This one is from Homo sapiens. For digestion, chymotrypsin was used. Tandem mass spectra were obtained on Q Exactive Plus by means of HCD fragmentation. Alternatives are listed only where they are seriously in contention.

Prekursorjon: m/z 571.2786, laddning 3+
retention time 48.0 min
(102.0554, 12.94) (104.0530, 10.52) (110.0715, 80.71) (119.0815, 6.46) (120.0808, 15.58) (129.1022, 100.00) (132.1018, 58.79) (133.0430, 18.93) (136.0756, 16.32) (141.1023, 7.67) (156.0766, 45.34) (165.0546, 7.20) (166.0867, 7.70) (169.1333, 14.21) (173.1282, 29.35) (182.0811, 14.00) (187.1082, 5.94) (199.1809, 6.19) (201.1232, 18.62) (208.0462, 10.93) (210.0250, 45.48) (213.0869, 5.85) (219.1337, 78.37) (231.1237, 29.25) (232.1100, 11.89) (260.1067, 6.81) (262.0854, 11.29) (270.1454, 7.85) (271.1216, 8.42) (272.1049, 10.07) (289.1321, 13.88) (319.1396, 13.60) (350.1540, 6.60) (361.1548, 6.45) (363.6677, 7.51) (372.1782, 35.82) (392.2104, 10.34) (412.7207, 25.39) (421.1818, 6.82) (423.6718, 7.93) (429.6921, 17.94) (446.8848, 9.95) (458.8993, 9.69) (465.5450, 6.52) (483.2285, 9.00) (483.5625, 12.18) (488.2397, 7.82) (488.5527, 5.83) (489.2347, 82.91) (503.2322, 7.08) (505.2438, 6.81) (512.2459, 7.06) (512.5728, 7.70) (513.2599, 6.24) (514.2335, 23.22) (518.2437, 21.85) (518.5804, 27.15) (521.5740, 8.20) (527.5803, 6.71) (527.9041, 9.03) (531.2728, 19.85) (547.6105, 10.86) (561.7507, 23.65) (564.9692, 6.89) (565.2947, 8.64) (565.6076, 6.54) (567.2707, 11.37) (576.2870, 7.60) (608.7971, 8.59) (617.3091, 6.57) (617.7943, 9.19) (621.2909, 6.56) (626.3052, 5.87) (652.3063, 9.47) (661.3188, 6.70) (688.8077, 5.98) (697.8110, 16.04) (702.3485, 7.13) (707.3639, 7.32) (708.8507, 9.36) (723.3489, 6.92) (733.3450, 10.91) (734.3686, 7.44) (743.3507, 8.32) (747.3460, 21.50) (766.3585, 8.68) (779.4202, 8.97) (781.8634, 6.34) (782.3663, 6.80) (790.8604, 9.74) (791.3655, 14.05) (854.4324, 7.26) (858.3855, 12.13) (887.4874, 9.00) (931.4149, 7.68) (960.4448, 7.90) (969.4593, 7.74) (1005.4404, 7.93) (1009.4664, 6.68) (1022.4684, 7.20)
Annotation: 132.10 -> y_1 +L, 219.13 -> y_2 +S, 707.36 -> y_6, 854.43 -> y_7 +F, 969.46 -> y_8 +D, 289.13 -> b_2 +C[Carbamidomethyl]K, 531.27 -> b_4 +KN, 743.35 -> b_6 +PD, 372.18 -> b_6^2, 858.39 -> b_7 +D, 429.69 -> b_7^2, 1005.44 -> b_8 +F, 503.23 -> b_8^2, 567.27 -> b_9^2 +K, 617.79 -> b_10^2 +T, 697.81 -> b_11^2 +C[Carbamidomethyl], 747.35 -> b_12^2 +V, 790.86 -> b_13^2 +S, 201.12 -> y_2-18, 271.12 -> b_2-18, 272.10 -> b_2-17, 513.26 -> b_4-18, 363.67 -> b_6-17^2, 421.18 -> b_7-17^2, 608.80 -> b_10-18^2, 688.81 -> b_11-18^2, 781.86 -> b_13-18^2, 133.04 -> a_1, 565.61 -> parent-17^3, 361.15 -> int. TC[Carbamidomethyl]V, 120.08 -> imm. F, 782.37 -> b_13-18^2 isotope, 791.37 -> b_13^2 isotope
Proposed sequence: C[Carbamidomethyl]KKNPDDFKTC[Carbamidomethyl]VSL
Estimated probability: 0.99
PTMs: carbamidomethylation on C1 and carbamidomethylation on C11
Elemental formula: C72H118N20O24S2
Monoisotopic mass: 1710.8069 Da
Precursor mass error: +4.1 ppm
Matched intensity: 33%
Cleavages seen: 10 of 13
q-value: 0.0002
From protein: AP-2 complex subunit alpha-1 (AP2A1, O95782)
Location: 215-228
Organism: Homo sapiens
Precursor neutral mass: 1710.814 Da
Stretches of unproven order: C1-K2, K3-N4, P5-D6